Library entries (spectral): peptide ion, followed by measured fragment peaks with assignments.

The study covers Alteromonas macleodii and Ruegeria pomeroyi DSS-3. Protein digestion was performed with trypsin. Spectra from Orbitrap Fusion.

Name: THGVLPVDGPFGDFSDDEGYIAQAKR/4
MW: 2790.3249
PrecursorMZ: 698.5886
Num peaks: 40
169.133 262
175.119 365 y(1)
197.128 260
201.123 279
215.139 295
217.135 481
229.118 262
239.114 236 b(2)
245.131 498
296.135 210 b(3)
303.174 233 b(6)++
312.155 257 internal-PVD
339.203 206
344.199 257
369.223 365
373.234 167
374.250 168 y(3)
395.204 392 b(4)
490.266 167
502.309 187 y(4)
504.251 215
508.288 931 b(5)
573.347 549 y(5)
587.330 244 b(6)-H2O
686.429 347 y(6)
734.396 313
745.460 999
755.441 364
826.479 249
836.380 367 y(15)++
876.456 344 b(9)
906.515 352 y(8)
933.022 212
933.523 325
941.505 461
1008.484 173
1054.589 366
1152.587 182
1153.615 280
1352.639 168 y(12)
Confidence: 99%

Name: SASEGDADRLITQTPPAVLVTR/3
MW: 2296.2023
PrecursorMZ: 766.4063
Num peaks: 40
159.076 232 b(2)
175.119 105 y(1)
189.087 63 internal-SE-CO
199.071 62 internal-SE-H2O
217.081 111 internal-SE
228.098 73 b(3)-H2O
230.113 149 internal-TQ
246.108 94 b(3)
331.161 59 internal-TQT
378.241 145 y(7)++
426.768 678 y(8)++
488.319 60 y(4)
587.384 61 y(5)
658.421 75 y(6)
755.477 438 y(7)
841.965 56
842.454 80
852.529 999 y(8)
876.013 82 y(16)++
876.512 97 y(16)++ isotope
933.535 56
953.572 186 y(9)
960.538 66
962.035 164 y(18)++
962.537 269 y(18)++ isotope
981.549 94
982.553 132
1002.443 116 b(10)
1026.562 73 y(19)++
1027.055 103 y(19)++ isotope
1061.565 60 y(20)-NH3++
1070.072 142 y(20)++
1081.631 56 y(10)
1083.608 61
1087.535 69 a(11)
1115.528 163 b(11)
1182.681 111 y(11)
1216.568 62 b(12)
1417.694 96 a(14)
1445.685 122 b(14)
Confidence: 99%